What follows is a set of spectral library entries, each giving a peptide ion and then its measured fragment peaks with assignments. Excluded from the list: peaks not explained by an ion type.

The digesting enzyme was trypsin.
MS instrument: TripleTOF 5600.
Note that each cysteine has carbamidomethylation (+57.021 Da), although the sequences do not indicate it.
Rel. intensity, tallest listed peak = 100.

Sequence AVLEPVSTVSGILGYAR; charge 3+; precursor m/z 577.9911
    136.075/15 <imm. Y>
    171.111/14 <b2+>
    175.121/6 <y1+>
    221.092/7 <internal-GY>
    229.134/5 <y2-NH3+>
    243.133/11 <internal-LE>
    284.192/7 <b3+>
    385.208/5 <internal-PVST>
    409.227/17 <y3+>
    413.232/12 <b4+>
    449.217/6 <y4-NH3+>
    466.240/100 <y4+>
    510.271/8 <y10-NH3++>
    562.302/6 <y11++>
    660.377/15 <y13++>
    692.408/12 <y6+>
    749.443/21 <y7+>
    779.425/7 <b8-H2O+>
    797.442/18 <b8+>
    836.468/54 <y8+>
    878.492/10 <b9-H2O+>
    896.491/6 <b9+>
    935.543/7 <y9+>
    983.550/9 <b10+>
    1022.549/7 <b11-H2O+>
    1036.568/7 <y10+>
    1040.559/23 <b11+>
    1123.607/17 <y11+>
    1153.647/14 <b12+>
Confidence: 0.99

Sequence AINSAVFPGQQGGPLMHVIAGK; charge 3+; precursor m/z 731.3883
    185.128/11 <b2+>
    275.172/11 <y3+>
    299.169/20 <b3+>
    368.199/10 <b4-H2O+>
    388.262/9 <y4+>
    439.227/22 <b5-H2O+>
    457.244/20 <b5+>
    539.280/9 <b6-NH3+>
    556.306/19 <b6+>
    624.384/11 <y6+>
    745.406/45 <y15++>
    755.415/8 <y7+>
    868.462/37 <y17++>
    868.498/23 <y8+>
    904.005/15 <y18++>
    1079.603/13 <y11+>
    1472.778/10 <y15-NH3+>
    1489.819/8 <y15+>
    1636.865/100 <y16+>
    2008.060/42 <y20+>
Confidence: 0.90